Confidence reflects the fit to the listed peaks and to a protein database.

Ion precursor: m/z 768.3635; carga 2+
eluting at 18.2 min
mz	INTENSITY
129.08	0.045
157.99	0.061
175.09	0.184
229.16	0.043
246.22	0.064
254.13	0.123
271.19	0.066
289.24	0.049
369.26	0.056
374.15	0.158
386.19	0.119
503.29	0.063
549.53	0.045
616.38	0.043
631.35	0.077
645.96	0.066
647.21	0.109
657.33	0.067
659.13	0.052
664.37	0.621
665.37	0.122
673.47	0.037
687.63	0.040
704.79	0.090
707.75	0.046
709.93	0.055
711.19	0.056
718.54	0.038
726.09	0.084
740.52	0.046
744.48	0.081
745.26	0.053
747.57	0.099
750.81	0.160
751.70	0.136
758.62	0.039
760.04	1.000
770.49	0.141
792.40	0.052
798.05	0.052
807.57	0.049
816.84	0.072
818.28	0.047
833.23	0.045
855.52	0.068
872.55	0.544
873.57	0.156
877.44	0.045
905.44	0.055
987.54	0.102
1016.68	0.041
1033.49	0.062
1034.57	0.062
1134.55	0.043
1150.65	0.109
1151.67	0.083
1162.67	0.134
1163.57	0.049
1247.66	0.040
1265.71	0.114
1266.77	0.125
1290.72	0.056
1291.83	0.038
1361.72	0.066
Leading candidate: NRDYDQLQEQAR (high, 99%)
Modifications: none
Formula: C62H98N22O24
Matched intensity: 55%
Cleavages seen: 10 of 11
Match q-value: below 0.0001
Protein match: Uncharacterized protein (TGME49_230340, S8GB40)
Neutral mass: 1534.712 Da
Residues the ladder does not order: N1-R2
Peak identities:
m/z 175.09: y_1
m/z 229.16: y_2-17
m/z 246.22: y_2
m/z 254.13: b_2-17
m/z 271.19: b_2
m/z 369.26: b_3-17
m/z 374.15: y_3
m/z 386.19: b_3
m/z 503.29: y_4
m/z 631.35: y_5
m/z 647.21: b_5-17
m/z 664.37: b_5
m/z 665.37: b_5 M+1
m/z 744.48: y_6
m/z 792.40: b_6
m/z 855.52: y_7-17
m/z 872.55: y_7
m/z 873.57: y_7 M+1
m/z 877.44: a_7
m/z 905.44: b_7
m/z 987.54: y_8
m/z 1033.49: b_8
m/z 1134.55: a_9
m/z 1150.65: y_9
m/z 1151.67: y_9 M+1
m/z 1162.67: b_9
m/z 1163.57: b_9 M+1
m/z 1247.66: y_10-18
m/z 1265.71: y_10
m/z 1290.72: b_10
m/z 1291.83: b_10 M+1
m/z 1361.72: b_11

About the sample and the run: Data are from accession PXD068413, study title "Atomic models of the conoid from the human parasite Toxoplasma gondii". Origin (species): Toxoplasma gondii. The protease used was trypsin. The mass spectrometer used for acquisition was Orbitrap Eclipse. Fragment masses are of low resolution, good to about 0.5 m/z.